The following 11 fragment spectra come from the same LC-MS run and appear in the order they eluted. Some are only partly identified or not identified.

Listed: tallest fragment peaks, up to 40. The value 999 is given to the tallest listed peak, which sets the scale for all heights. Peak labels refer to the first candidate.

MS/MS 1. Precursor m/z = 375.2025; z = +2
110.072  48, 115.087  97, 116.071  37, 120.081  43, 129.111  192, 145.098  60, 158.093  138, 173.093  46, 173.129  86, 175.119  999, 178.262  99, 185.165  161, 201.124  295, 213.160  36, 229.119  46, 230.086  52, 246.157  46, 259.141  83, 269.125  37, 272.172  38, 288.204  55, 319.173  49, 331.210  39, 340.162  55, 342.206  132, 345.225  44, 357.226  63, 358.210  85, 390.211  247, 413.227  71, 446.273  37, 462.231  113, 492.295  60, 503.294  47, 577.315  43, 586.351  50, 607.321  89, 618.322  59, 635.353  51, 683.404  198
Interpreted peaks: 115.09 a2 | 120.08 imm(F) | 158.09 y1-NH3 | 175.12 y1 | 246.16 y2 | 345.23 y3 | 492.30 y4 | 607.32 y5
ID: AADFVAR (prob. 90%)
Molecular formula: C33H52N10O10
Calculated monoisotopic mass: 748.3868 Da
Cleavages seen: 5 of 6
Organism: Rhizobium etli

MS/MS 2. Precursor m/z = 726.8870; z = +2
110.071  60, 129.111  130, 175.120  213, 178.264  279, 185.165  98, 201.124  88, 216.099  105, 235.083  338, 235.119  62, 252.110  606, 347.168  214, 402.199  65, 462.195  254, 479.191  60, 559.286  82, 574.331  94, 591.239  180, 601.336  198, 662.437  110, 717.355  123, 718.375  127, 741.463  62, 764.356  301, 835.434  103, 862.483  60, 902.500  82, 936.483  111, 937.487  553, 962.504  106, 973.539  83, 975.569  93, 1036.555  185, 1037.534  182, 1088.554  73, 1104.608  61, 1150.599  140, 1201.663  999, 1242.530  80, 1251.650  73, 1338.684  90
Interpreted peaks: -
ID: no confident match

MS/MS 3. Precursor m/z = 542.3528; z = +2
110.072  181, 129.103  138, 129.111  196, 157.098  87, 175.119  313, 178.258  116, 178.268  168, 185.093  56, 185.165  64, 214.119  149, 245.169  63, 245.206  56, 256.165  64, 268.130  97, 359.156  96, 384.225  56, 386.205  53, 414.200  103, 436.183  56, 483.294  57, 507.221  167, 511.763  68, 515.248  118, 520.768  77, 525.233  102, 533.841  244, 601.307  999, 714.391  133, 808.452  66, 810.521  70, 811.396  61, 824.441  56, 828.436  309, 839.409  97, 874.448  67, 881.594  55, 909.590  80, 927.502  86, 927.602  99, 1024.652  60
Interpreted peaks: 175.12 y1 | 533.84 p-NH3 2+ | 810.52 b8 | 881.59 a9 | 909.59 b9 | 927.60 y9
ID: RVILGTVAVR (prob. 50%); or another sequence or form (prob. 50%)
Further peaks fit a co-eluting peptide: GVVNLPNGTGR [z=2] - 157.10 b2 | 256.17 b3 | 483.29 b5 | 601.31 y6 | 714.39 y7 | 828.44 y8 | 927.50 y9

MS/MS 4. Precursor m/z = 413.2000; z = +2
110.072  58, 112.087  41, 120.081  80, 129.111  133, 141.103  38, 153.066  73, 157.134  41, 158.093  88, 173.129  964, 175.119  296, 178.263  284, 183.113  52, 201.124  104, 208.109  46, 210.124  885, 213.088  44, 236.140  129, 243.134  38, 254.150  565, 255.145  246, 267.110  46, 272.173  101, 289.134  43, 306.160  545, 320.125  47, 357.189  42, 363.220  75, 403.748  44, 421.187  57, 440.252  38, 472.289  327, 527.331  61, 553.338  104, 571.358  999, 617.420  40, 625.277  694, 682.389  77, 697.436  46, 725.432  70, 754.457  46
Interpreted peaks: 112.09 imm(R-NH3) | 120.08 imm(F) | 158.09 y1-NH3 | 173.13 a2 | 175.12 y1 | 183.11 b2-H2O | 201.12 b2 | 289.13 y2-NH3 | 306.16 y2 | 320.13 int. GFD | 421.19 y3 | 625.28 y5
ID: SLGFDMR (prob. 35%); or SIGFDMR (prob. 35%); or another sequence or form (prob. 30%)
The I/L forms fit the peaks equally well.

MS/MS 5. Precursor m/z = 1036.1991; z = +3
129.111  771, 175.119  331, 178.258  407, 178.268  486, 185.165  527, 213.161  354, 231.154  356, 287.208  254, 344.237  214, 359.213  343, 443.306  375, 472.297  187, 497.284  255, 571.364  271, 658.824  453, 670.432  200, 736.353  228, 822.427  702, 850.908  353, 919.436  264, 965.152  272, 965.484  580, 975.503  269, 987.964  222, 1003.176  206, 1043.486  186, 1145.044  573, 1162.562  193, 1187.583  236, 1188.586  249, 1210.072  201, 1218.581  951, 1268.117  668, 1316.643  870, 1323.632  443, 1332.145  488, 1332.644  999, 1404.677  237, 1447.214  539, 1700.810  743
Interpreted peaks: -
ID: none found

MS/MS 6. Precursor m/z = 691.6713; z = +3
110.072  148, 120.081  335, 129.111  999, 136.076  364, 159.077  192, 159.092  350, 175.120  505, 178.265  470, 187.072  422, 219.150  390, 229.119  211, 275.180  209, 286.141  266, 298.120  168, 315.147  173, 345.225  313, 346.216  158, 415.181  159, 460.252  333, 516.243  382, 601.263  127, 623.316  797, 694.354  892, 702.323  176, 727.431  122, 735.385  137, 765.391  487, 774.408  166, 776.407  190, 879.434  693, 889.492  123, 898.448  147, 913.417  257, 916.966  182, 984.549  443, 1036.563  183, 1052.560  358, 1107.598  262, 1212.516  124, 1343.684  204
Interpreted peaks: 120.08 imm(F) | 159.09 imm(W) | 175.12 y1 | 516.24 y4 | 702.32 y5 | 727.43 b6
ID: FRPNIVIDTDEAWPEDR (prob. 70%); or another sequence or form (prob. 30%)

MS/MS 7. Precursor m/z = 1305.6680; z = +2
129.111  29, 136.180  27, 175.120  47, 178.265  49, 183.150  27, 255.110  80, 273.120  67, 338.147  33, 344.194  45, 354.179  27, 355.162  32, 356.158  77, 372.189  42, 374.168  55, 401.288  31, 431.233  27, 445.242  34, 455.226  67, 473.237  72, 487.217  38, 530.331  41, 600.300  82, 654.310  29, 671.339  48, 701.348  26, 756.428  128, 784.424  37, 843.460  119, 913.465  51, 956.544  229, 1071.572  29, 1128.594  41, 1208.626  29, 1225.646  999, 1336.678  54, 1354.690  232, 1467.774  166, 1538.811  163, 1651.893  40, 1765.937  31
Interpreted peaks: 175.12 y1 | 255.11 b4-H2O | 273.12 b4 | 344.19 a5 | 354.18 b5-H2O | 372.19 b5 | 401.29 y3 | 445.24 a6 | 455.23 b6-H2O | 473.24 b6 | 487.22 int. PSSTN | 530.33 y4 | 600.30 int. PSSTNL | 756.43 y6 | 843.46 y7 | 956.54 y8 | 1071.57 y9 | 1128.59 y10 | 1208.63 y11-NH3 | 1225.65 y11 | 1336.68 y12-H2O | 1354.69 y12 | 1467.77 y13 | 1538.81 y14 | 1651.89 y15 | 1765.94 y16
ID: GGSAVTPSSTNLALEPGDISPEELIR (prob. 99%)
Molecular formula: C111H184N30O42
Calculated monoisotopic mass: 2609.3184 Da
Cleavages seen: 17 of 25
Organism: Rhizobium etli

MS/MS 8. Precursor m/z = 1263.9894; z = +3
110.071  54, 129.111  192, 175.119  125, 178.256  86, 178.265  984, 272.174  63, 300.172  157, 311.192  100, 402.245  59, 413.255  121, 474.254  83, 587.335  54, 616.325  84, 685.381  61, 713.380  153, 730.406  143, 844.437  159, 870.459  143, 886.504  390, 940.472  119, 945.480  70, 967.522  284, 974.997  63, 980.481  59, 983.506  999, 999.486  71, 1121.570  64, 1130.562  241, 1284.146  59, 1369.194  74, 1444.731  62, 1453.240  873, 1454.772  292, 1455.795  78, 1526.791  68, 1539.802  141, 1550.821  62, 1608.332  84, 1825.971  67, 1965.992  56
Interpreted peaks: -
ID: unknown

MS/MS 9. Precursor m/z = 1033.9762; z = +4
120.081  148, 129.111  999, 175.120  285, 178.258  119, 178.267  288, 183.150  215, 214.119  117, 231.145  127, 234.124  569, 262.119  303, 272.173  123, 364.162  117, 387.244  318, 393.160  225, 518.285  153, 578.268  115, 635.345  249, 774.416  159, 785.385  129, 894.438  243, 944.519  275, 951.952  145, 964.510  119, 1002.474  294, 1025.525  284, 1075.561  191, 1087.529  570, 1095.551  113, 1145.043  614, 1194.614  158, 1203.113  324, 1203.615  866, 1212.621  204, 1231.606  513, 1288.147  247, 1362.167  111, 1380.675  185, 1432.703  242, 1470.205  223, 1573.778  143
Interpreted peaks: -
ID: no confident match

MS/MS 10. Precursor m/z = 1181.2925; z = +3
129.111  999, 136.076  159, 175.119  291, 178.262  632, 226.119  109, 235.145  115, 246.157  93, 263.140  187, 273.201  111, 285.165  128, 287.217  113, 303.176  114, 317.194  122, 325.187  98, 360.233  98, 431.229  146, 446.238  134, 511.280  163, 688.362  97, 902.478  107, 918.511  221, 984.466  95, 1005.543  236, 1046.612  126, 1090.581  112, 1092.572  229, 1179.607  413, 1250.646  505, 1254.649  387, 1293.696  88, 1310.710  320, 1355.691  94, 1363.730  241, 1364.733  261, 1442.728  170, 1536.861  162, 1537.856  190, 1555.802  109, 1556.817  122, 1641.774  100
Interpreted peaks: -
ID: none found

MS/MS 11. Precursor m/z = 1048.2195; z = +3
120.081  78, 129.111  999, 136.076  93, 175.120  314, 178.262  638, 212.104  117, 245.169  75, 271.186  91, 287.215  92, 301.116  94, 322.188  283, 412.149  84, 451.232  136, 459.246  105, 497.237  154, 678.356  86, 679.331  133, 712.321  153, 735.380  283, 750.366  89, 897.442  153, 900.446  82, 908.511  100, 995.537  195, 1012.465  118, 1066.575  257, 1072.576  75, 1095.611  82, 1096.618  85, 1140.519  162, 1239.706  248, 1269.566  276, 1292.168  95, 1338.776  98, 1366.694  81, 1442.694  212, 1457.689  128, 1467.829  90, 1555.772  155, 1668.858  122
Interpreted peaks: -
ID: no peptide assigned

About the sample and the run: The specimen is from Rhizobium etli CFN 42. Peptides were produced with trypsin as the protease. Data were collected with HCD fragmentation on LTQ.